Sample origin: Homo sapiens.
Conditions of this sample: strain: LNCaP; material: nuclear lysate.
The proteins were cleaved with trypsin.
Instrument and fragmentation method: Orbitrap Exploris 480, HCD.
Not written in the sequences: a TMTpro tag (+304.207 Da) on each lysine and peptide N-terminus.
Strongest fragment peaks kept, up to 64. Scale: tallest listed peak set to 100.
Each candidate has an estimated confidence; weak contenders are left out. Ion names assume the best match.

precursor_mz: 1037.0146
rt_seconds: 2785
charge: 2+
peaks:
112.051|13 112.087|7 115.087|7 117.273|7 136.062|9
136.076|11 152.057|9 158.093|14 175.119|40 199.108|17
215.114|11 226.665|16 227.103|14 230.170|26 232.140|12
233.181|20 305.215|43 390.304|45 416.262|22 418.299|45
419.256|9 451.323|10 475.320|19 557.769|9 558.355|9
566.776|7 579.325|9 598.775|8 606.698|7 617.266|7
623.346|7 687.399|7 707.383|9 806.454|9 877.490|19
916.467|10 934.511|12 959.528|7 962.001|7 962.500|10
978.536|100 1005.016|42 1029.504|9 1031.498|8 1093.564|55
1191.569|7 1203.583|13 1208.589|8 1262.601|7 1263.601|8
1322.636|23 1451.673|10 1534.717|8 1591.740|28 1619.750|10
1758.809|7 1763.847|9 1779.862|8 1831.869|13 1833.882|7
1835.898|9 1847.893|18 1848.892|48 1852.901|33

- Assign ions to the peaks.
  - 175.119: y1 +R
- 232.140: y2 +G
- 416.262: y4 +AI
- 579.325: y5 +Y
- 707.383: y6 +Q
- 806.454: y7 +V
- 877.490: y8 +A
- 978.536: y9 +T
- 1093.564: y10 +D
- 1208.589: y11 +D
- 1322.636: y12 +N
- 1451.673: y13 +E
- 418.299: b1 +L
- 475.320: b2 +G
- 158.093: y1-NH3
- 215.114: y2-NH3
- 1191.569: y11-NH3
- 1534.717: y14-CH4SO
- 1591.740: y15-CH4SO
- 558.355: b3-CH4SO
- 687.399: b4-CH4SO
- 916.467: b6-CH4SO
- 1031.498: b7-CH4SO
- 1203.583: b9-CH4SO
- 390.304: a1
- 1005.016: parent-CH4SO++
- 112.087: imm. R-NH3
- 136.076: imm. Y
- 305.215: whole tag

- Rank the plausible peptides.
  LGM[+15.9949]ENDDTAVQYAIGR
P(correct): 0.99
Other possibilities: none in contention

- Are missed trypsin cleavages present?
  None were missed.

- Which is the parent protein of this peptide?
  Cleavage stimulation factor subunit 1 (CSTF1, Q05048), residues 56 to 71.

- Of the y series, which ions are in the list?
  y1, y2, y4, y5, y6, y7, y8, y9, y10, y11, y12 and y13.

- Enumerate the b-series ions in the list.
  b1 and b2.